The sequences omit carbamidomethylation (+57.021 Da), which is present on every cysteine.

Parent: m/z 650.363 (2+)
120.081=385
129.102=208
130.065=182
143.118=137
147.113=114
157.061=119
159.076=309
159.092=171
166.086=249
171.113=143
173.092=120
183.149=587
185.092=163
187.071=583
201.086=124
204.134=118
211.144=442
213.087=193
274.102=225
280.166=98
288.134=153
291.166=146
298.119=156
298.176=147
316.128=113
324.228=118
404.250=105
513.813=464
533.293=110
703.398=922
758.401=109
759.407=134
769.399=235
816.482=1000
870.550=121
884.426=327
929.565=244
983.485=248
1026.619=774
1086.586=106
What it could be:
#1 DASPILGLELSGK (99%)
PTMs: none
Bonds covered: 10 of 12
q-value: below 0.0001
Assignments: 129.10 -> y1-H2O, 143.12 -> int(LG-CO), 147.11 -> y1, 159.08 -> a2, 171.11 -> int(LG), 183.15 -> int(PI-CO), 185.09 -> int(SP), 187.07 -> b2, 204.13 -> y2, 211.14 -> int(PI), 274.10 -> b3, 280.17 -> int(SPI-H2O), 291.17 -> y3, 298.18 -> int(SPI), 324.23 -> int(PIL), 404.25 -> y4, 513.81 -> y10++, 533.29 -> y5, 703.40 -> y7, 816.48 -> y8, 929.57 -> y9, 1026.62 -> y10

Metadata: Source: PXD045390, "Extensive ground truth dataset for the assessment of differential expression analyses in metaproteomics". enzyme=trypsin. Tandem mass spectra were obtained on Orbitrap Exploris 480 by means of HCD fragmentation.